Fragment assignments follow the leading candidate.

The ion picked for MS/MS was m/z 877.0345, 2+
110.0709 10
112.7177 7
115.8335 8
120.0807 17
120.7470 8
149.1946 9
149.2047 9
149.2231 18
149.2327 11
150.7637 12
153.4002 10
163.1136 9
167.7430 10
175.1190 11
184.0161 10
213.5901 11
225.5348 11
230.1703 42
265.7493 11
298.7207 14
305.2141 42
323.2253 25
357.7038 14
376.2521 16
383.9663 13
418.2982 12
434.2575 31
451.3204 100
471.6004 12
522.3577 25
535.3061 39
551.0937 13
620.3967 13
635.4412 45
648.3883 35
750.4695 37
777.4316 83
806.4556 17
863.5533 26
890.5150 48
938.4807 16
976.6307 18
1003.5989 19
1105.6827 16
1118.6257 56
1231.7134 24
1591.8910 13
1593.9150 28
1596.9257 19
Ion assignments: {"y1 +K(tmtpro)": 451.3204, "y2 +A": 522.3577, "y3 +L": 635.4412, "y4 +D": 750.4695, "y5 +I": 863.5533, "y6 +I": 976.6307, "y7 +E": 1105.6827, "b1 +(tmtpro)-E": 434.2575, "b2 +T": 535.3061, "b3 +I": 648.3883, "b4 +E": 777.4316, "b5 +I": 890.5150, "b6 +I": 1003.5989, "b7 +D": 1118.6257, "b8 +L": 1231.7134, "a3": 620.3967, "whole tag": 305.2141}
Best hit: (tmtpro)-ETIEIIDLAK(tmtpro) (prob. 0.99)
Molecular formula: C67[13C]14H139N13[15N]4O24
Bond coverage: 9 of 9
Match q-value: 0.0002
Observed mass: 1752.054 Da
Stretches of unproven order: none

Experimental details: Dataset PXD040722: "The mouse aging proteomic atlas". Species: Mus musculus. Recorded for this sample: strain: C57BL/6J; genotype: wild type; mixed in run: ages 6, 15, 24 and 30 months. Enzyme used for proteolysis: trypsin. The instrument in this experiment was Orbitrap Fusion Lumos.